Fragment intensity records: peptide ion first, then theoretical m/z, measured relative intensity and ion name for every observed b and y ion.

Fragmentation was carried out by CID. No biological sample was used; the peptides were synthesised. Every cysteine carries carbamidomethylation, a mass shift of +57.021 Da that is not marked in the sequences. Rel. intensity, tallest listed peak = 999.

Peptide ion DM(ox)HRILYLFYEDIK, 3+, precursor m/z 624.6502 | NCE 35
252.64 11 y4++
260.20 215 y2
263.07 21 b2
278.62 32 b4++
334.17 21 y5++
335.16 75 b5++
375.22 54 y3
391.70 204 b6++
400.13 21 b3
407.70 118 y6++
464.24 129 y7++
473.23 526 b7++
504.27 118 y4
529.78 849 b8++
545.78 129 y8++
556.23 64 b4
602.32 118 y9++
603.31 795 b9++
667.33 451 y5
669.31 107 b5
684.84 172 b10++
736.91 64 y11++
749.36 183 b11++
782.40 183 b6
805.44 269 y12++
806.88 999 b12++
814.40 623 y6
863.42 86 b13++
878.96 21 y13++
927.48 269 y7
945.46 140 b7
1058.55 140 b8
1090.55 183 y8
1203.63 21 y9
1205.61 32 b9

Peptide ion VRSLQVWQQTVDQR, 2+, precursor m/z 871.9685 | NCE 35
303.18 360 y2
584.35 20 b5
618.32 20 y5
683.42 30 b6
720.88 10 b12++
746.38 20 y6
997.56 30 b8
1060.52 70 y8
1125.62 30 b9
1159.59 30 y9
1226.66 20 b10
1287.64 20 y10
1325.73 40 b11
1400.73 10 y11
1440.76 999 b12
1487.76 30 y12
1568.82 20 b13

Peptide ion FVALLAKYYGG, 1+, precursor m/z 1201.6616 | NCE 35
431.27 30 b4
544.35 70 b5
587.28 120 y5
615.39 220 b6
658.32 50 y6
743.48 100 b7
771.40 30 y7
884.49 40 y8
906.54 849 b8
955.52 40 y9
1054.59 10 y10
1069.61 999 b9
1126.63 350 b10

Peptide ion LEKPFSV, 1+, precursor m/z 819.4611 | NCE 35
352.19 20 y3
371.23 70 b3
449.24 999 y4
468.28 30 b4
577.33 599 y5
615.35 200 b5
702.38 420 b6
706.38 30 y6

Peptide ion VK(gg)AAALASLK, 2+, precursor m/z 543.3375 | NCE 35
260.20 20 y2
342.21 180 b2
347.23 50 y3
413.25 110 b3
418.27 60 y4
484.29 40 b4
493.80 370 y9++
531.35 50 y5
555.32 30 b5
602.39 110 y6
668.41 40 b6
673.42 300 y7
739.45 40 b7
744.46 999 y8
826.48 30 b8
939.56 40 b9
986.60 20 y9

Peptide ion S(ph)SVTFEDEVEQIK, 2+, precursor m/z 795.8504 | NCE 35
255.04 30 b2
260.20 140 y2
354.11 380 b3
373.21 100 y6++
388.26 170 y3
430.72 140 y7++
455.15 190 b4
495.24 90 y8++
517.30 509 y4
568.78 220 y9++
602.22 170 b5
616.37 350 y5
619.30 220 y10++
668.84 390 y11++
712.35 400 y12++
731.26 689 b6
745.41 829 y6
846.29 70 b7
860.44 599 y7
975.33 60 b8
989.48 789 y8
1074.40 110 b9
1136.55 659 y9
1203.45 70 b10
1237.59 999 y10
1331.50 220 b11
1336.66 40 y11
1444.59 270 b12

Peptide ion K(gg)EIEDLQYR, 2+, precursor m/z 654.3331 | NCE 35
338.18 190 y2
372.19 210 b2
466.24 250 y3
485.27 380 b3
485.75 60 b7++
567.28 10 b8++
579.32 430 y4
614.31 130 b4
694.35 350 y5
729.34 230 b5
823.39 699 y6
842.43 120 b6
936.48 999 y7
970.48 140 b7
1065.52 90 y8
1133.55 50 b8

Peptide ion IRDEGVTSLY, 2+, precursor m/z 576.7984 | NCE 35
182.08 279 y1
295.17 325 y2
382.20 116 y3
429.72 279 b8++
483.24 534 y4
486.26 999 b9++
514.26 46 b4
670.35 813 b6
771.40 395 b7
858.43 651 b8
883.40 23 y8
971.52 999 b9

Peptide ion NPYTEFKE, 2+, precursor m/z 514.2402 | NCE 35
148.06 75 y1
212.10 164 b2
276.16 283 y2
327.16 30 y5++
375.17 283 b3
408.69 611 y6++
423.22 999 y3
440.71 224 b7++
457.22 999 y7++
476.21 179 b4
552.27 313 y4
605.26 179 b5
653.31 597 y5
752.33 328 b6
816.38 432 y6
880.42 283 b7
913.43 30 y7

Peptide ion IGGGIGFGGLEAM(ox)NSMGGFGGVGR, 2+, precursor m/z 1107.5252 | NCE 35
331.21 14 y3
388.23 86 y4
398.24 43 b5
445.25 400 y5
455.26 14 b6
592.32 171 y6
593.26 57 y12++
602.33 86 b7
628.78 29 y13++
649.34 257 y7
659.35 43 b8
706.36 999 y8
716.37 43 b9
749.84 14 y15++
778.35 29 y16++
829.46 114 b10
837.40 371 y9
880.40 114 y18++
908.91 671 y19++
924.44 428 y10
958.50 243 b11
965.45 228 y20++
993.96 200 y21++
1022.47 557 y22++
1029.54 157 b12
1038.48 514 y11
1050.98 300 y23++
1176.57 114 b13
1185.51 428 y12
1256.55 956 y13
1290.61 157 b14
1377.65 100 b15
1385.59 642 y14
1498.68 114 y15
1508.69 185 b16
1555.70 271 y16
1565.71 71 b17
1612.72 642 y17
1622.73 29 b18
1759.79 100 y18
1769.80 128 b19
1816.81 271 y19
1826.82 43 b20
1883.84 29 b21
1982.91 128 b22

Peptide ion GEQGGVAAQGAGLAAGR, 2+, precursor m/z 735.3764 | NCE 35
232.14 60 y2
303.18 130 y3
315.13 30 b3
372.15 30 b4
374.21 230 y4
400.72 20 y9++
429.17 20 b5
436.24 20 y10++
471.76 10 y11++
487.30 90 y5
521.29 10 y12++
528.24 200 b6
544.32 340 y6
549.80 10 y13++
578.32 20 y14++
599.28 190 b7
615.36 120 y7
642.34 340 y15++
670.32 250 b8
672.38 619 y8
706.87 80 y16++
798.37 260 b9
800.44 470 y9
855.40 70 b10
871.47 549 y10
926.43 220 b11
942.51 999 y11
983.45 70 b12
1041.58 90 y12
1096.54 190 b13
1098.60 90 y13
1155.62 170 y14
1167.58 180 b14
1238.61 160 b15
1295.63 30 b16

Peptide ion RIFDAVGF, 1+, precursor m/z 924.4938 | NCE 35
417.26 50 b3
532.29 999 b4
603.32 60 b5
702.39 50 b6
759.41 160 b7